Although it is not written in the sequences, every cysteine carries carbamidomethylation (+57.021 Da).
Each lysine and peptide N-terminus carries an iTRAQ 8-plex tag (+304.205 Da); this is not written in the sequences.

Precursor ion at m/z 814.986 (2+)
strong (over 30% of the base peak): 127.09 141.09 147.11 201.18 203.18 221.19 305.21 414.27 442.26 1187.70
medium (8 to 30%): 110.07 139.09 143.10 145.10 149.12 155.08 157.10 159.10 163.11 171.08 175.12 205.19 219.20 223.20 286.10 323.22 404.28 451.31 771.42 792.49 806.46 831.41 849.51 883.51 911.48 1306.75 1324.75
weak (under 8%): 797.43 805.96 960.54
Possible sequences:
1. HPIQGPPFK, 98%
Chemical formula: C63[13C]14H121N19[15N]2O17
Share of listed intensity explained: 31%
Backbone bonds with an ion: 4 of 8
Taxon: Penaeus vannamei
Stretches of unproven order: P2-Q4, P6-F8
Annotated peaks: imm H = 110.07 | a1 = 414.27 | b1 = 442.26 | y1 = 451.31 | y4 = 792.49 | y5 = 849.51 | y6-NH3 = 960.54 | y8 = 1187.70

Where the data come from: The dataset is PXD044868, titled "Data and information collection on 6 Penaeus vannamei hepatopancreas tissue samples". Species sampled: Penaeus vannamei. Conditions of this sample: material: hepatopancreas; treatment: white spot syndrome virus infection; time: 12 h post infection. Peptides were generated by digestion with trypsin. Instrument = Q Exactive HF.